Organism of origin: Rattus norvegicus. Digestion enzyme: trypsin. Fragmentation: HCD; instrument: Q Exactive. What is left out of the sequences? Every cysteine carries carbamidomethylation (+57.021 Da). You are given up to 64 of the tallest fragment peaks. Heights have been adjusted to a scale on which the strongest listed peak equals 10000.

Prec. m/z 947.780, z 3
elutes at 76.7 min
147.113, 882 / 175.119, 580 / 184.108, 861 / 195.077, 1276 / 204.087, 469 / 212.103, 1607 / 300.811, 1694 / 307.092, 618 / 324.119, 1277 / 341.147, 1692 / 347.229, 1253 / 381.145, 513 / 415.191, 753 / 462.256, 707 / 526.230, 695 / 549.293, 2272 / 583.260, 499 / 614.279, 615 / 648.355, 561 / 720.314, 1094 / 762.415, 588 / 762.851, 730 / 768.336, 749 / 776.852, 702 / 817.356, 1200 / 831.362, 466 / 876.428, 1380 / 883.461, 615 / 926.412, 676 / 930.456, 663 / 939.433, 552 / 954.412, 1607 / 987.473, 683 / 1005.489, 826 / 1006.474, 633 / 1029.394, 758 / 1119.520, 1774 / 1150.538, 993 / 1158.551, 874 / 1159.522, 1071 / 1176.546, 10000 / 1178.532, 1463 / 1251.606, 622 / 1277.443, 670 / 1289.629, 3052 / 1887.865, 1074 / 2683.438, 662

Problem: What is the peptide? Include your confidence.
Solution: NPEGQGPHHPVECLIGNENNVSDSIK, probability 0.99

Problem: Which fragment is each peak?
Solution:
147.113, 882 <y1> / 175.119, 580 <none> / 184.108, 861 <a2> / 195.077, 1276 <b2-NH3> / 204.087, 469 <none> / 212.103, 1607 <b2> / 300.811, 1694 <none> / 307.092, 618 <none> / 324.119, 1277 <b3-NH3> / 341.147, 1692 <b3> / 347.229, 1253 <y3> / 381.145, 513 <b4-NH3> / 415.191, 753 <int NNVS> / 462.256, 707 <y4> / 526.230, 695 <b5> / 549.293, 2272 <y5> / 583.260, 499 <none> / 614.279, 615 <none> / 648.355, 561 <y6> / 720.314, 1094 <b13++> / 762.415, 588 <none> / 762.851, 730 <none> / 768.336, 749 <b14-NH3++> / 776.852, 702 <b14++> / 817.356, 1200 <b8> / 831.362, 466 <none> / 876.428, 1380 <y8> / 883.461, 615 <none> / 926.412, 676 <none> / 930.456, 663 <none> / 939.433, 552 <none> / 954.412, 1607 <b9> / 987.473, 683 <y9-H2O> / 1005.489, 826 <y9> / 1006.474, 633 <none> / 1029.394, 758 <none> / 1119.520, 1774 <y10> / 1150.538, 993 <b11> / 1158.551, 874 <y21++> / 1159.522, 1071 <y11-NH3> / 1176.546, 10000 <y11> / 1178.532, 1463 <none> / 1251.606, 622 <none> / 1277.443, 670 <none> / 1289.629, 3052 <y12> / 1887.865, 1074 <none> / 2683.438, 662 <none>

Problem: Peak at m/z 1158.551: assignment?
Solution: Peak at m/z 1158.551, assigned y21++: the last 21 residues (GPHHPVECLIGNENNVSDSIK), charge 2+.

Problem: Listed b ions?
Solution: b2, b3, b5, b8, b9, b11, b13 and b14.